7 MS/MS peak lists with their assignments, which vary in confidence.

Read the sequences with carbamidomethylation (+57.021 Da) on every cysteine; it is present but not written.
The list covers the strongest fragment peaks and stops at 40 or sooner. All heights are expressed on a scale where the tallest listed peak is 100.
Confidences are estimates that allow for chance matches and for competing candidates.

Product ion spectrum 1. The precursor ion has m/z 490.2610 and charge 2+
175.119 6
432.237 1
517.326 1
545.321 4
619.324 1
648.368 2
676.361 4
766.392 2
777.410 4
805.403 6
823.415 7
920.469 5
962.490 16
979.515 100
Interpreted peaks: 175.12 y1 +R; 619.32 y5; 766.39 y6 +F; 823.42 y7 +G; 432.24 b4; 545.32 b5 +L; 676.36 b6 +M; 805.40 b7 +E; 517.33 a5; 648.37 a6; 777.41 a7; 979.52 parent
Candidates, best first:
- RGFALMER (0.99)
Theoretical neutral mass: 978.5069 Da | Bonds covered: 7 of 7 | Precursor neutral mass: 978.507 Da

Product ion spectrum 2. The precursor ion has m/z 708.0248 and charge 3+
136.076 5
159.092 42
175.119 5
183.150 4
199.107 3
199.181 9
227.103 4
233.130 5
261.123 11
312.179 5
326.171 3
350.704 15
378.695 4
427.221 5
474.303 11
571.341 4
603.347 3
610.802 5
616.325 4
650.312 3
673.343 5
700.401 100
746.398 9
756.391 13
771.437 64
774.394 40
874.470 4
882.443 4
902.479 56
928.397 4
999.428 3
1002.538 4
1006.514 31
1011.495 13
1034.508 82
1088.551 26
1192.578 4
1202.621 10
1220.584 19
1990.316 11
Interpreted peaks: 175.12 y1 +R; 474.30 y4 +VVT; 603.35 y5 +E; 700.40 y6 +P; 350.70 y6++; 771.44 y7 +A; 902.48 y8 +M; 1088.55 y9 +W; 616.33 b5; 673.34 b6 +G; 774.39 b7 +T; 1034.51 b9 +PY; 1220.58 b10 +W; 610.80 b10++; 756.39 b7-H2O; 378.70 b7-H2O++; 427.22 b8-H2O++; 746.40 a7; 1006.51 a9; 199.11 int(TP); 227.10 int(PE); 233.13 int(PY-CO); 261.12 int(PY); 326.17 int(PEV); 136.08 Imm-Y; 159.09 Imm-W
Candidates, best first:
- RQTMVGTPYWMAPEVVTR (0.99)
Theoretical neutral mass: 2121.0500 Da | Bonds covered: 10 of 17 | Precursor neutral mass: 2121.053 Da

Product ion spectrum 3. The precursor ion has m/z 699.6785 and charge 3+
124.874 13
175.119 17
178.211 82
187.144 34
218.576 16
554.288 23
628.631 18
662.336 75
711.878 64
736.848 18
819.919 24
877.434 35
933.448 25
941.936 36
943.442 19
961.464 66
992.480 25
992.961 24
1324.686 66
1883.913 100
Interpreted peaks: 175.12 y1 +R; 662.34 y11++; 711.88 y12++ +V; 819.92 y14++ +TD; 877.43 y15++ +D; 941.94 y16++ +E; 992.48 y17++ +T; 933.45 y16-NH3++; 187.14 a2
Candidates, best first:
- LTEDTDVPSEARPERPER (0.90)
Theoretical neutral mass: 2096.0134 Da | Bonds covered: 7 of 17 | Precursor neutral mass: 2096.014 Da

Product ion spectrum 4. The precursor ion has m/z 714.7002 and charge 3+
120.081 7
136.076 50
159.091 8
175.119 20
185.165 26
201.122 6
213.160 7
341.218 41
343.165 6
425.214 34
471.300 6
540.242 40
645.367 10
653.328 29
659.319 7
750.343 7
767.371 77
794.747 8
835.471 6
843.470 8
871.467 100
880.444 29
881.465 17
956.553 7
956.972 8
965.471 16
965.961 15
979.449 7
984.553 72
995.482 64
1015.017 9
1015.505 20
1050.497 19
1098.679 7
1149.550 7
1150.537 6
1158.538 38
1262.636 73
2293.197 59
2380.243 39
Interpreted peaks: 175.12 y1 +R; 425.21 y3 +SY; 540.24 y4 +D; 653.33 y5 +L; 767.37 y6 +N; 880.44 y7 +L; 995.48 y8 +D; 1158.54 y9 +Y; 965.47 y15++; 1015.02 y16++ +V; 213.16 b2 +IV; 645.37 b5 +ERF; 871.47 b7 +PE; 984.55 b8 +L; 1262.64 b10 +YD; 750.34 y6-NH3; 956.97 y15-NH3++; 185.17 a2; 843.47 a7; 956.55 a8; 341.22 int(LNL); 120.08 Imm-F; 136.08 Imm-Y
Candidates, best first:
- IVERFPELYDLNLDSYR (0.99)
Theoretical neutral mass: 2141.0793 Da | Bonds covered: 12 of 16 | Precursor neutral mass: 2141.079 Da

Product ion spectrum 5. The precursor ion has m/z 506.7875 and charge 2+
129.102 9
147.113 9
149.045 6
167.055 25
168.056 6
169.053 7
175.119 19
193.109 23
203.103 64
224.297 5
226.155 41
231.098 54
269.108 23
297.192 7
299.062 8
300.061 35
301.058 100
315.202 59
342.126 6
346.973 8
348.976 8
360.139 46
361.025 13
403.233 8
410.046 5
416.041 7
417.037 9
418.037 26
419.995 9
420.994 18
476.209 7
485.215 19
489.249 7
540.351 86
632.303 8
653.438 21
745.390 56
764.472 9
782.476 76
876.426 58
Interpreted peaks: 147.11 y1 +K; 315.20 y3 +PA; 540.35 y5 +PK; 653.44 y6 +L; 782.48 y7 +E; 231.10 b2 +TE; 360.14 b3 +E; 129.10 y1-H2O; 297.19 y3-H2O; 764.47 y7-H2O; 342.13 b3-H2O; 203.10 a2; 226.16 int(PK)
Candidates, best first:
- TEELPKPAK (0.99)
Theoretical neutral mass: 1011.5601 Da | Bonds covered: 5 of 8 | Precursor neutral mass: 1011.560 Da

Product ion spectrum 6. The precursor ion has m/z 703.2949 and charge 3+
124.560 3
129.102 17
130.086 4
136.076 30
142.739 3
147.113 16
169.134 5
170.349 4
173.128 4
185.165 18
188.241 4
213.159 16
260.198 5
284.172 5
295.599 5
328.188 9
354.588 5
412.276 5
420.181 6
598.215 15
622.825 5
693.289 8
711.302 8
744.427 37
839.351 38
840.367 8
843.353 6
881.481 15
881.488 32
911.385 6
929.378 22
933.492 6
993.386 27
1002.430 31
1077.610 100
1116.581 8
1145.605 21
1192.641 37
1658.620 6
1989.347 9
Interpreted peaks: 147.11 y1 +K; 284.17 y2 +H; 993.39 y8; 598.22 b5; 711.30 b6 +I; 839.35 b7 +Q; 420.18 b7++; 1002.43 b8 +Y; 129.10 y1-H2O; 130.09 y1-NH3; 929.38 y8-CH4SO; 693.29 b6-H2O; 136.08 Imm-Y
Candidates, best first:
- DDEHTIQYLSDM(+15.99)DNMHK (0.65)
- DDEHTIQYLSDMDNM(+15.99)HK (0.25)
Positional isomers that this scan does not fully resolve.
Precursor neutral mass: 2106.863 Da

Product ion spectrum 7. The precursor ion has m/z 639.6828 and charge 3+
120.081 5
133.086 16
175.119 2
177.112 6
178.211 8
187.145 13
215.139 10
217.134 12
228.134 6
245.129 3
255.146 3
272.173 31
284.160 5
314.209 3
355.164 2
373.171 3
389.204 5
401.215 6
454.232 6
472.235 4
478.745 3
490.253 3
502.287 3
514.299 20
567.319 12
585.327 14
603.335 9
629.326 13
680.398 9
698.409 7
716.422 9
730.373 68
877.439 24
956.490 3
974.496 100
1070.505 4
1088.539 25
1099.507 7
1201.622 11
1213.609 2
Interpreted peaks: 175.12 y1 +R; 272.17 y2 +P; 401.22 y3 +E; 514.30 y4 +I; 629.33 y5 +D; 730.37 y6 +T; 877.44 y7 +F; 974.50 y8 +P; 1088.54 y9 +N; 1201.62 y10 +I; 215.14 b2 +IT; 603.34 b6; 716.42 b7 +L; 255.15 y2-NH3; 956.49 y8-H2O; 478.75 y8-H2O++; 284.16 b3-H2O; 585.33 b6-H2O; 698.41 b7-H2O; 187.15 a2; 217.13 int(PF-CO); 228.13 int(IN); 245.13 int(PF); 314.21 int(TVL); 389.20 int(STTV); 120.08 Imm-F
Candidates, best first:
- ITSTTVLINPFTDIEPR (0.99)
Theoretical neutral mass: 1916.0255 Da | Bonds covered: 12 of 16 | Precursor neutral mass: 1916.027 Da

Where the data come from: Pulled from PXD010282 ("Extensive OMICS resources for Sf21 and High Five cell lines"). The study's record names Spodoptera frugiperda and Trichoplusia ni. The digest was prepared with trypsin. Note that fragments of known charge are reported as if singly charged.